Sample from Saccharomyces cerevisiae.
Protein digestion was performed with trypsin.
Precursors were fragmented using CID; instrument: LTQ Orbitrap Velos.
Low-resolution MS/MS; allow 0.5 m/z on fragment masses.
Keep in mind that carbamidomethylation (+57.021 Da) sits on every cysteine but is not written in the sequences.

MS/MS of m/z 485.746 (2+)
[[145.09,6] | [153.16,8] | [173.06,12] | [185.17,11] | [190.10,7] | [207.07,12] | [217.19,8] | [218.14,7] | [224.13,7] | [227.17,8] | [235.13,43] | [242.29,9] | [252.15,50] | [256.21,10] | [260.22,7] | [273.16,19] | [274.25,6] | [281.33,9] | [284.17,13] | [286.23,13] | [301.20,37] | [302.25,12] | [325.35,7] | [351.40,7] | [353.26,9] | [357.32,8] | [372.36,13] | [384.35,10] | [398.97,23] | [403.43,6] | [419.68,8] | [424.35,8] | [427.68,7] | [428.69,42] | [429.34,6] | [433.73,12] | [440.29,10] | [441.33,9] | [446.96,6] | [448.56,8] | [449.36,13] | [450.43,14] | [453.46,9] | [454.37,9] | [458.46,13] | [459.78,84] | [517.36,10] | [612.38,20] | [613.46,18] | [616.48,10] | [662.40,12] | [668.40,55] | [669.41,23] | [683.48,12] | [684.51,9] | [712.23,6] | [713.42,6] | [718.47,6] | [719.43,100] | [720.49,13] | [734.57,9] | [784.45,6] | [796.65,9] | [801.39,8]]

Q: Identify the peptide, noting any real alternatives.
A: NHGSFFGAK(+6.02), probability 99%

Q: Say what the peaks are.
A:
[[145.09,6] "n/a" | [153.16,8] "y1" | [173.06,12] "n/a" | [185.17,11] "n/a" | [190.10,7] "n/a" | [207.07,12] "n/a" | [217.19,8] "n/a" | [218.14,7] "n/a" | [224.13,7] "n/a" | [227.17,8] "n/a" | [235.13,43] "b2-NH3" | [242.29,9] "n/a" | [252.15,50] "b2" | [256.21,10] "n/a" | [260.22,7] "n/a" | [273.16,19] "n/a" | [274.25,6] "n/a" | [281.33,9] "y3" | [284.17,13] "n/a" | [286.23,13] "n/a" | [301.20,37] "n/a" | [302.25,12] "n/a" | [325.35,7] "n/a" | [351.40,7] "y7-H2O++" | [353.26,9] "n/a" | [357.32,8] "n/a" | [372.36,13] "n/a" | [384.35,10] "n/a" | [398.97,23] "n/a" | [403.43,6] "n/a" | [419.68,8] "n/a" | [424.35,8] "n/a" | [427.68,7] "n/a" | [428.69,42] "y8++ or y4" | [429.34,6] "n/a" | [433.73,12] "n/a" | [440.29,10] "n/a" | [441.33,9] "n/a" | [446.96,6] "n/a" | [448.56,8] "n/a" | [449.36,13] "n/a" | [450.43,14] "n/a" | [453.46,9] "n/a" | [454.37,9] "n/a" | [458.46,13] "n/a" | [459.78,84] "n/a" | [517.36,10] "n/a" | [612.38,20] "n/a" | [613.46,18] "n/a" | [616.48,10] "n/a" | [662.40,12] "y6" | [668.40,55] "n/a" | [669.41,23] "n/a" | [683.48,12] "n/a" | [684.51,9] "n/a" | [712.23,6] "n/a" | [713.42,6] "n/a" | [718.47,6] "n/a" | [719.43,100] "y7" | [720.49,13] "y7 isotope" | [734.57,9] "n/a" | [784.45,6] "n/a" | [796.65,9] "n/a" | [801.39,8] "b8-NH3"]

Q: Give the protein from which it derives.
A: PAB1-binding protein 1 (PBP1, P53297), residues 476 to 484.

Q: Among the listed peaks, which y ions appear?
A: y1, y3, y6 and y7.

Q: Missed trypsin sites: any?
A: No missed sites.

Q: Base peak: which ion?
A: m/z: 719.43 | Ion: y7 | Description: the last 7 residues (GSFFGAK), charge 1+